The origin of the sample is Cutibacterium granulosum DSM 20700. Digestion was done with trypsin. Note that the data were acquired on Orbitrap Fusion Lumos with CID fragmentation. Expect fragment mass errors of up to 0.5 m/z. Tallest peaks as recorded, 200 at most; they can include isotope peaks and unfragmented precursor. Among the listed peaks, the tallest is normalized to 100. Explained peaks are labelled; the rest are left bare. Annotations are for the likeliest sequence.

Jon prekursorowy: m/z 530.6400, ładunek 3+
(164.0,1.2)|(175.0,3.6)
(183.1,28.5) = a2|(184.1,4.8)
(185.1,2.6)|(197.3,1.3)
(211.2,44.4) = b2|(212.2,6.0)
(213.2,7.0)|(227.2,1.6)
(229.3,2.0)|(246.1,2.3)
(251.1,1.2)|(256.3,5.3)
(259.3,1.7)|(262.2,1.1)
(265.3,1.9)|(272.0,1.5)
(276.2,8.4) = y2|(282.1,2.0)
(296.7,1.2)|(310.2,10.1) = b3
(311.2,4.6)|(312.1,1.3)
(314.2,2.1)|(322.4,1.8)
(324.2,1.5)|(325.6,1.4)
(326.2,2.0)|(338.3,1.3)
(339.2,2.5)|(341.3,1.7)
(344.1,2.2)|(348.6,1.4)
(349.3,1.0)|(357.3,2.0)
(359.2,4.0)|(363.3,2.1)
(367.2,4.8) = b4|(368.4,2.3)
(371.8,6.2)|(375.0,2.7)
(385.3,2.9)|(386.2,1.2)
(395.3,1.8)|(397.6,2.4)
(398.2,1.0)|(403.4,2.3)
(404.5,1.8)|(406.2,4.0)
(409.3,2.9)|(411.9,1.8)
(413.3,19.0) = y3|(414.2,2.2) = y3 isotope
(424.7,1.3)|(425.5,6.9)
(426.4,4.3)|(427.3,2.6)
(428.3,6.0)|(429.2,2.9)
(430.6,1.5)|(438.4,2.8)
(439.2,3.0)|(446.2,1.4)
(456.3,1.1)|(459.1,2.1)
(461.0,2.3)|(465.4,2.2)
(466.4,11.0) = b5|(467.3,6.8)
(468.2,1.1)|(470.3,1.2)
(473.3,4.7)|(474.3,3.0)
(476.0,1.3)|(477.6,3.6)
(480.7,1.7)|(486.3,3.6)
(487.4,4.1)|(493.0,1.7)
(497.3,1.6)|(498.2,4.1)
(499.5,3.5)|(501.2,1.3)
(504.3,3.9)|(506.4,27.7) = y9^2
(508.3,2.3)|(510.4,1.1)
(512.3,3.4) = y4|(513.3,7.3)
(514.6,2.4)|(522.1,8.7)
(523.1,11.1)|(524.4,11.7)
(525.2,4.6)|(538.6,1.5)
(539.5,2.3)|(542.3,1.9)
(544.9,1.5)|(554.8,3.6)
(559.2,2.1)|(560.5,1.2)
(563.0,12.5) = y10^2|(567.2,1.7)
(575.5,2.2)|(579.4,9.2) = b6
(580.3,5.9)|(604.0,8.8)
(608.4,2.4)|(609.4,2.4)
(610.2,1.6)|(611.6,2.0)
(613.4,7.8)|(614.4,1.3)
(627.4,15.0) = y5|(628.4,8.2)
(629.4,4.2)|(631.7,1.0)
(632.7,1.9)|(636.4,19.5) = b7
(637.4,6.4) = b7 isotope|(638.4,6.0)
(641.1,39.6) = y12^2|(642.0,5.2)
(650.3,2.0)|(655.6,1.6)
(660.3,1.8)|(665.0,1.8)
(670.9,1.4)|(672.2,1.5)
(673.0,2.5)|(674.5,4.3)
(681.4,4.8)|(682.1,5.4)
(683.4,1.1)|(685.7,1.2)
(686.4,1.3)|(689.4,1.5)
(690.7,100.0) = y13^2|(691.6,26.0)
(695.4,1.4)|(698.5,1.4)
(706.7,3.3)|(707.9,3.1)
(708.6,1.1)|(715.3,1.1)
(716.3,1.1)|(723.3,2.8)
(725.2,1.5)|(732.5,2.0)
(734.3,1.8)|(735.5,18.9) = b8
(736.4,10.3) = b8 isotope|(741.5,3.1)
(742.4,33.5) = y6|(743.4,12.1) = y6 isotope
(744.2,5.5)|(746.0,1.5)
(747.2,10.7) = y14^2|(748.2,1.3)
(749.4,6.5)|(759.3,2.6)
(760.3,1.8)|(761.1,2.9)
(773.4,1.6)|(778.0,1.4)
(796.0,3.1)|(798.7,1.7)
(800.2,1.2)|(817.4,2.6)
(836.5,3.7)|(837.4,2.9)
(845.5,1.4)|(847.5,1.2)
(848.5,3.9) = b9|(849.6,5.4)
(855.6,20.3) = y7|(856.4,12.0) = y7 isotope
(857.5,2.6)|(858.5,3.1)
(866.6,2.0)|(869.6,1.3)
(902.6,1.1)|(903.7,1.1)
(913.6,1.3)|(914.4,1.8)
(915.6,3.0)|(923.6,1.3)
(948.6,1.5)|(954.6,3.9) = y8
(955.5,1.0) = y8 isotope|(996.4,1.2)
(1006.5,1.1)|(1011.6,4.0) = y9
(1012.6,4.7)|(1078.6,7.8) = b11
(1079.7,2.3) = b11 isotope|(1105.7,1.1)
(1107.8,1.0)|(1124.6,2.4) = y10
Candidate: PLVGVLGVIDDVHTR [secure]
Modifications: none | Chemical formula: C71H120N20O21 | Error: +2.8 ppm | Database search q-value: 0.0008 | Protein match: Phosphoribosylformylglycinamidine synthase subunit PurL (purL, A0A9X5R4J5) | Species: Cutibacterium granulosum | Precursor neutral mass: 1588.898 Da | Cleavage: one end was not made by the enzyme | Order not fixed by the main ion series: T14-R15